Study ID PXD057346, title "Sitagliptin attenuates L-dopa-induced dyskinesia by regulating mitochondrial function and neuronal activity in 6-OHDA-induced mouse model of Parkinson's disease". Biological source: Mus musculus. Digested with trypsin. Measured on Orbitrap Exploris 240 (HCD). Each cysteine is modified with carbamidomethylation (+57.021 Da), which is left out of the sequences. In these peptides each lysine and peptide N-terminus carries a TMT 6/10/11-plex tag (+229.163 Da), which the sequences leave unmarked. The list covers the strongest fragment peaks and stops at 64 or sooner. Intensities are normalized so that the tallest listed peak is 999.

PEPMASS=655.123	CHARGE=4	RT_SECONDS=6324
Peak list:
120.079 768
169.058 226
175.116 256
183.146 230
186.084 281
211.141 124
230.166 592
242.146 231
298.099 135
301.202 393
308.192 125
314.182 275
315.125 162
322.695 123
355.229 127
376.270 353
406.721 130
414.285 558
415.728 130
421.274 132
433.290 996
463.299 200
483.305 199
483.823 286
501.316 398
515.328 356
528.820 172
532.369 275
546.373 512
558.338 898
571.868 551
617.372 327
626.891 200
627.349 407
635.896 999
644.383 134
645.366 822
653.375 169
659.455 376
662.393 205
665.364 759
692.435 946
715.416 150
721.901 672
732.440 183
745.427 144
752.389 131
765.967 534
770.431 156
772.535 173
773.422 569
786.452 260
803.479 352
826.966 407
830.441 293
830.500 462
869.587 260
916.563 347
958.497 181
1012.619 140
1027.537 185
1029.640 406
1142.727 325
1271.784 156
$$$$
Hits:
* ALSGSQGQEFIQLLLAAEKR (prob. 99%)
Modifications: only the fixed ones
Formula: C111[13C]8H199N29[15N]2O34
Share of listed intensity explained: 61%
Cleavages seen: 18 of 19
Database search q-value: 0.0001
Protein: NACHT domain- and WD repeat-containing protein 1 (Nwd1, A6H603)
Protein's organism: Mus musculus
Observed mass: 2616.463 Da
Peak identities:
y1: 175.116
y2: 532.369
y4: 732.440
y5: 803.479
y6: 916.563
y7: 1029.640
y7(2+): 515.328
y8: 1142.727
y8(2+): 571.868
y9(2+): 635.896
y10(2+): 692.435
y11(2+): 765.967
b1: 301.202
b2: 414.285
b3: 501.316
b4: 558.338
b5: 645.366
b6: 773.422
b7: 830.441
b8: 958.497
y3-17: 644.383
y3-17(2+): 322.695
y4-17: 715.416
y5-17: 786.452
y7-17: 1012.619
y9-18(2+): 626.891
b3-18: 483.305
a5: 617.372
a6: 745.427
int. QG: 186.084
int. IQ: 242.146
int. GQE: 315.125
int. IQL: 355.229
Imm-F: 120.079
tag ion: 230.166